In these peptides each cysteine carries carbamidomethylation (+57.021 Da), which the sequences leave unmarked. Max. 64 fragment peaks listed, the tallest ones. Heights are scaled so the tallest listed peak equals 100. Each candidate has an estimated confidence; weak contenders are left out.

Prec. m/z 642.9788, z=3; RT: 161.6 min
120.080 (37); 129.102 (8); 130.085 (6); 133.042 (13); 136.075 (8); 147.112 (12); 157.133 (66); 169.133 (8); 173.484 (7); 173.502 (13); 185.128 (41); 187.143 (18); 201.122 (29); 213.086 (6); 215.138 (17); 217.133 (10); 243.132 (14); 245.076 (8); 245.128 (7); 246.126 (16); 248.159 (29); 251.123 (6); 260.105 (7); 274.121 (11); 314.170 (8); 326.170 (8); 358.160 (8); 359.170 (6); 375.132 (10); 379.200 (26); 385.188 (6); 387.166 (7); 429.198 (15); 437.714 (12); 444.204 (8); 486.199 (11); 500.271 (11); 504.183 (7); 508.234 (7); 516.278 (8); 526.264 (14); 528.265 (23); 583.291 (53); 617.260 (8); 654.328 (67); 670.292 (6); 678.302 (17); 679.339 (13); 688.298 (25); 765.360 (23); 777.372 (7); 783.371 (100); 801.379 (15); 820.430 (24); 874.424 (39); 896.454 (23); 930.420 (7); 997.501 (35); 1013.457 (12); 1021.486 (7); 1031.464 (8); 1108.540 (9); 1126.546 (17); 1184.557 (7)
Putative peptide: ALEDVCIETIEAGFMTK
How sure: near certain
Precursor error: +1.6 ppm
Share of listed intensity explained: 73%
Taxon: Mus musculus
Order not fixed by the main ion series: A1-L2
Peak assignments:
y1	147.112
y2	248.159
y3	379.200
y4	526.264
y5	583.291
y6	654.328
y7	783.371
y8	896.454
y9	997.501
y10	1126.546
b2	185.128
b3	314.170
b4	429.198
b5	528.265
b6	688.298
b7	801.379
b8	930.420
b9	1031.464
y1-H2O	129.102
y1-NH3	130.085
y7-H2O	765.360
y10-H2O	1108.540
b6-H2O	670.292
b9-H2O	1013.457
a2	157.133
a5	500.271
int TI-CO	187.143
int TI	215.138
int LE	243.132
int ED	245.076
int CI-CO	246.126
int VC	260.105
int CI	274.121
int LED	358.160
int DVC	375.132
immonium F	120.080
immonium C(cam)	133.042

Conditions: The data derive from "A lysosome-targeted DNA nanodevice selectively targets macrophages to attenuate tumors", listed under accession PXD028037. The specimen is from Mus musculus. Cells lysed in 4% sodium deoxycholate, reduced with DTT, alkylated with iodoacetamide, trypsin digested overnight, SDC removed by TFA precipitation, desalted on Oasis HLB µElution plate; LC-MS/MS on Orbitrap Fusion Lumos. Proteins were proteolysed with trypsin. The instrument in this experiment was Orbitrap Fusion Lumos; ions were fragmented by HCD.